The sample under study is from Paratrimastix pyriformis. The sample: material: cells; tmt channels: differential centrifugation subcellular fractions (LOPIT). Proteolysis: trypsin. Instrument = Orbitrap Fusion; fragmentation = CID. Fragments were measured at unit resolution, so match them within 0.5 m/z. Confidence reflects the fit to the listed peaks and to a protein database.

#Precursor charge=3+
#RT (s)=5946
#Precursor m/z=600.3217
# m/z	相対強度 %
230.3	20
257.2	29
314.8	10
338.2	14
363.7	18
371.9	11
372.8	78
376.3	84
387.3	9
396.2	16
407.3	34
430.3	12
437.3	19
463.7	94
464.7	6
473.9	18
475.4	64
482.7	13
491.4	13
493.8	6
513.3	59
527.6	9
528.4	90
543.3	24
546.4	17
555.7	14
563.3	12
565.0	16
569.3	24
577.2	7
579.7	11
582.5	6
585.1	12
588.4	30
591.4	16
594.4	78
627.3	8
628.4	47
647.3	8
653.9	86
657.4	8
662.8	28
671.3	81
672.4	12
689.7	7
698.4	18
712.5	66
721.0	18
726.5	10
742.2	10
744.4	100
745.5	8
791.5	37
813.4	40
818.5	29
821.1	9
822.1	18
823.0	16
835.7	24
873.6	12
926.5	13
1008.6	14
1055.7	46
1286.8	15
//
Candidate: (tmt)-EALQFW(kyn)YDHK(tmt)
Estimated probability: 90%
Elemental formula: C79[13C]8H125N17[15N]2O22
Theoretical neutral mass: 1797.9456 Da
Precursor mass error: -1.3 ppm
Backbone bonds with an ion: 9 of 9
Observed mass: 1797.943 Da
Stretches of unproven order: none
Ion assignments:
y1: 376.3
b4: 671.3
precursor-H2O+++: 594.4
b9++: 712.5
y2: 513.3
y3: 628.4
y4: 791.5
y2++: 257.2
b5: 818.5
b3: 543.3
y9++: 721.0
y4++: 396.2
y6++: 565.0
b6: 1008.6
y5++: 491.4
b4 isotope: 672.4
b2: 430.3
y3++: 314.8
b7-H2O++: 577.2